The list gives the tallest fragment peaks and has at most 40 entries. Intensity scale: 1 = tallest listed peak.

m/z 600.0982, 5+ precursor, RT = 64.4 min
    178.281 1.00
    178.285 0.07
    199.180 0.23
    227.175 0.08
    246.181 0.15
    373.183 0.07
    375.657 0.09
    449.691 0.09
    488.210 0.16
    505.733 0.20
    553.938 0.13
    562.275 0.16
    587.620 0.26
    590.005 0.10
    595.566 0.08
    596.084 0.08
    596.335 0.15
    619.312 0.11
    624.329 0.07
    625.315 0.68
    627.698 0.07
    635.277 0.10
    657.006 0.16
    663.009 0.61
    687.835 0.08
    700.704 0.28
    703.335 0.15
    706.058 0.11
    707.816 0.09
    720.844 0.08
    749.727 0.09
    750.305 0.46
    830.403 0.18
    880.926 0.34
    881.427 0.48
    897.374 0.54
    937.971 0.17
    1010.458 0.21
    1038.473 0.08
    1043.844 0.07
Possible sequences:
  RESDFDFLLLTGDIAHKGDVYNEDVK	fairly confident
Mods: none; Elemental formula: C133H202N34O45; Explained intensity: 68%; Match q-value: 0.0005; Protein: Uncharacterized metallophosphoesterase-like protein YydB (yydB, Q45600); Measured neutral mass: 2995.455 Da; Residues whose order the peaks leave open: R1-S3, G12-I14, A15-K17, G18-D24, V25-K26
Fragment ions: {"199.180": "internal-LL-CO", "227.175": "internal-LL", "246.181": "y2", "373.183": "b3", "375.657": "b6²⁺", "488.210": "b4", "505.733": "b8²⁺", "553.938": "y15³⁺", "562.275": "b9²⁺", "587.620": "y16³⁺", "625.315": "y17³⁺", "635.277": "b5", "663.009": "y18³⁺", "687.835": "y12²⁺", "700.704": "y19³⁺", "749.727": "y20³⁺", "750.305": "b6", "830.403": "y15²⁺", "880.926": "y16²⁺", "881.427": "y16²⁺+i", "897.374": "b7", "1010.458": "b8", "1038.473": "y9"}

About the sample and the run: Sample organism: Bacillus subtilis subsp. subtilis str. 168. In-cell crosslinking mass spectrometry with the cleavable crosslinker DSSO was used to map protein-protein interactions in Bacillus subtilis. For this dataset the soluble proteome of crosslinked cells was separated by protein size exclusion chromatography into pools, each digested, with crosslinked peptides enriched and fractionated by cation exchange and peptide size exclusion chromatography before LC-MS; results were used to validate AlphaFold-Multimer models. Recorded for this sample: strain: 168; material: cells, soluble proteome; treatment: in-cell crosslinking with DSSO; extract: crosslinked peptides enriched by cation exchange and size exclusion chromatography. Peptides were produced with trypsin as the protease. The instrument in this experiment was Orbitrap Fusion Lumos.